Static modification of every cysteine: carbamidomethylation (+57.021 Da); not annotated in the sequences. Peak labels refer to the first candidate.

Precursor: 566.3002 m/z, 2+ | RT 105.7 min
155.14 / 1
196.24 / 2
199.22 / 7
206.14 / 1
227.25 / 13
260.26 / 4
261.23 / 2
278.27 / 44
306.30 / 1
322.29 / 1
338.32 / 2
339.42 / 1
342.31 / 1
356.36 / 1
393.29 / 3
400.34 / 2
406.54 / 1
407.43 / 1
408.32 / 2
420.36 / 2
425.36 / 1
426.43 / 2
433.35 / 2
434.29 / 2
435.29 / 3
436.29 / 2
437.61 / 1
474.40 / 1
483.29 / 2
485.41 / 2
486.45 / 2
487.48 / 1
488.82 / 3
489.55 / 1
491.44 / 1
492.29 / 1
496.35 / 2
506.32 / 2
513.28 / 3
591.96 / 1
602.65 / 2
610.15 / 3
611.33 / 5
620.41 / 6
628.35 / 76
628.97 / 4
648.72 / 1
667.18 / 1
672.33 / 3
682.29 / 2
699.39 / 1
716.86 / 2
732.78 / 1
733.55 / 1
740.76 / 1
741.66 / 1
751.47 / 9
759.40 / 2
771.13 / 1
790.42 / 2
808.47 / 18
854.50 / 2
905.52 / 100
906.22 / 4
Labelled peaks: y2 +MK at 278.27, y3 +D at 393.29, y5 +NL at 620.41, y6 +M at 751.47, y7 +G at 808.47, y8 +P at 905.52, b2 +IL at 227.25, b8 at 854.50, y2-H2O at 260.26, a2 at 199.22
Best hit: ILPGMNLDMK
Match confidence: 0.99
Chemical formula: C49H86N12O14S2
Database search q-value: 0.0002
Source protein: N-succinylglutamate 5-semialdehyde dehydrogenase (B9G79_17635, A0A1Z3NCT5)
Residues: 496-505
Organism: Bdellovibrio bacteriovorus
Observed mass: 1130.586 Da
Residues whose order the peaks leave open: N6-L7, M9-K10

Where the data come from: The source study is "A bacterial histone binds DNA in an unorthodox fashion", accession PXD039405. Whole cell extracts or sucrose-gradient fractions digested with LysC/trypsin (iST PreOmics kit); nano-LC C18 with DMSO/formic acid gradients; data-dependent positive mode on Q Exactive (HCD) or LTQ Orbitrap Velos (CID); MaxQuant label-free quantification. Sample conditions: organism: Bdellovibrio bacteriovorus; material: cells; extract: sucrose gradient top fraction (soluble cytosolic proteins); method: LTQ Orbitrap Velos, CID, 120 min stepped gradient. Proteolytic enzyme: trypsin. Fragmentation method: CID. MS2 resolution: low (0.5 m/z tolerance).